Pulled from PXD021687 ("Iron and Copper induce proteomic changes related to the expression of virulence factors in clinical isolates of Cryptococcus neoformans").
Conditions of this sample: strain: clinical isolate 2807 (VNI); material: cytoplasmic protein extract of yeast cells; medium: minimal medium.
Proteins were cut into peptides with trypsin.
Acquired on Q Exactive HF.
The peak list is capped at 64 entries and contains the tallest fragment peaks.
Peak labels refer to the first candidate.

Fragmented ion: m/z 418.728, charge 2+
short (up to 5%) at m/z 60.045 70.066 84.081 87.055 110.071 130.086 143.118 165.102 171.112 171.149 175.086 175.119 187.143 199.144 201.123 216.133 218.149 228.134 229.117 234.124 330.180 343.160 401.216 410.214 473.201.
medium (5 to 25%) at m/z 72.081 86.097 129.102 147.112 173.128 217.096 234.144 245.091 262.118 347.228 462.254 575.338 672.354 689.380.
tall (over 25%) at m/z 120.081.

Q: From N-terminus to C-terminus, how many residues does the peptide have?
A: Number of residues: 7.

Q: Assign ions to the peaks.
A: imm S (60.045); imm K-NH3 (84.081); imm L/I (86.097); imm N (87.055); imm F (120.081); y1-H2O (129.102); y1-NH3 (130.086); y1 (147.112); internal LS-CO (173.128); internal LS (201.123); y2-H2O (216.133); internal NL (228.134); internal LD (229.117); a2 (234.124); y2 (234.144); b2-NH3 (245.091); b2 (262.118); internal NLD (343.160); y3 (347.228); precursor-NH3++ (410.214); y4 (462.254); b4-NH3 (473.201); y5 (575.338); y6-NH3 (672.354); y6 (689.380)

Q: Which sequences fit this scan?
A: {"FNLDLSK": "almost certain, 99%"}

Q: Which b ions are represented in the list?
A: b2.

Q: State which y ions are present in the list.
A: y1, y2, y3, y4, y5 and y6.